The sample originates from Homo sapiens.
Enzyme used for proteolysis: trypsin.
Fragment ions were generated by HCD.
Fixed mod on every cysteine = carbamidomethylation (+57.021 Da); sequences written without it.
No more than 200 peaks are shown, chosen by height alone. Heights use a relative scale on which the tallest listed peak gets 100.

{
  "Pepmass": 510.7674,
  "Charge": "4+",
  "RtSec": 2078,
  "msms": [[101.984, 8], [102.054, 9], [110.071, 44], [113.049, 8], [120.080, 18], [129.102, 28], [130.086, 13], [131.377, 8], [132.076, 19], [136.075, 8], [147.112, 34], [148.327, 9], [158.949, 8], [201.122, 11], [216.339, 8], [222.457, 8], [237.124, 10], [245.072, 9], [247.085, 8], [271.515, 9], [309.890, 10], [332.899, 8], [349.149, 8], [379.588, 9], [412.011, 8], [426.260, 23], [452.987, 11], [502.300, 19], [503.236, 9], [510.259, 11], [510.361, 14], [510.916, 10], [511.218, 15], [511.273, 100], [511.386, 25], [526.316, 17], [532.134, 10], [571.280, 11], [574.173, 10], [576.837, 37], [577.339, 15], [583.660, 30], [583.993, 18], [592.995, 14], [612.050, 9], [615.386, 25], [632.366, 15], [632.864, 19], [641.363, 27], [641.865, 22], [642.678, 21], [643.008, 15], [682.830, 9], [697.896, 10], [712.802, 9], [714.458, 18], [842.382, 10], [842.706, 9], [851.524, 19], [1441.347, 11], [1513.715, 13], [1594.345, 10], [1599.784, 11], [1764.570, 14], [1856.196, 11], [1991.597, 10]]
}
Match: NCQDKLETSLHVLNQIK, 0.99
Modifications: only the fixed ones | Precursor mass error: -3.2 ppm | Share of listed intensity explained: 43% | Bond coverage: 10 of 16 | Organism: Homo sapiens | Stretches of unproven order: C2-K5, S9-L10, N14-I16
Interpreted peaks: 147.112 y1, 502.300 y4, 615.386 y5, 714.458 y6, 851.524 y7, 426.260 y7(2+), 526.316 y9(2+), 576.837 y10(2+), 641.363 y11(2+), 697.896 y12(2+), 642.678 y16(3+), 129.102 y1-H2O, 130.086 y1-NH3, 632.366 y11-H2O(2+), 247.085 a2, 201.122 SL internal, 102.054 Imm-E, 110.071 Imm-H, 577.339 y10(2+)+i, 632.864 y11-H2O(2+)+i, 641.865 y11(2+)+i, 643.008 y16(3+)+i